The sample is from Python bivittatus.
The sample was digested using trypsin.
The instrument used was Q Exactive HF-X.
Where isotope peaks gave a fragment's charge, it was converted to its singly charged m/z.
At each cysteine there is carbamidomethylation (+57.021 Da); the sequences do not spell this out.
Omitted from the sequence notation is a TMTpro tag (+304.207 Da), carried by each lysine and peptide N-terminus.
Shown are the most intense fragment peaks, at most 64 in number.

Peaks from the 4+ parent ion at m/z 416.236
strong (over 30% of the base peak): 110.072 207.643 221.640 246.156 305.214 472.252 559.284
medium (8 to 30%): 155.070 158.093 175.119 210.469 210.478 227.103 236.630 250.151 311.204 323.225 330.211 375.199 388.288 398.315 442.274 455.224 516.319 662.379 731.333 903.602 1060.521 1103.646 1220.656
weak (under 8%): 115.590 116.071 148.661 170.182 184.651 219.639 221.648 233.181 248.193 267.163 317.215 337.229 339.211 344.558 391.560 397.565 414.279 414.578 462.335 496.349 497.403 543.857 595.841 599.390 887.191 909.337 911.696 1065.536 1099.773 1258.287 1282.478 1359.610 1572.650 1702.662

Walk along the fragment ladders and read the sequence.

Neutral precursor mass: 1660.915 Da, from m/z 416.236 at charge 4+.

We read the y series from the C-terminus, starting from water plus a proton (19.018):
y1 175.119: +156.101 = R
y2 246.156: +71.037 = A
y3 375.199: +129.043 = E
y4 472.252: +97.053 = P
y5 559.284: +87.032 = S
y7 731.333: +172.049 = a gap (could be D + G, in either order)
y9 1220.656: +489.323 = a gap (could be G + K(+304.21), in either order)
Going from the last y ion to the whole peptide (MH+): 441.27 = H with the terminal +304.21

Start at 1.007 (a proton) and follow the b series from the N-terminus:
b1 442.274: +441.267 = H with the terminal +304.21
b(n) 1103.646: +661.372 = unidentified residues

So far the sequence reads H[489.323 Da][172.049 Da]SPEAR, with masses in place of the unread parts.

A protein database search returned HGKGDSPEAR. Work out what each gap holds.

489.323 Da is GK[TMTpro], whose residues add up to 489.324.
172.049 Da is GD, whose residues add up to 172.048.
The peptide's calculated mass is 1660.914 Da.

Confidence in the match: 0.99
Peak identities:
mz,ion
221.640,b1^2
110.072,imm(H)
305.214,cleaved tag
246.156,y2
559.284,y5
472.252,y4
175.119,y1
1103.646,b5
731.333,y7
250.151,b2^2
662.379,int GKGD
236.630,y4^2
1220.656,y9
903.602,a3
158.093,y1-NH3
375.199,y3
442.274,b1
455.224,y4-NH3
227.103,int PE
330.211,b4^3
311.204,b3^3
595.841,b6^2
414.279,a1
397.565,b6^3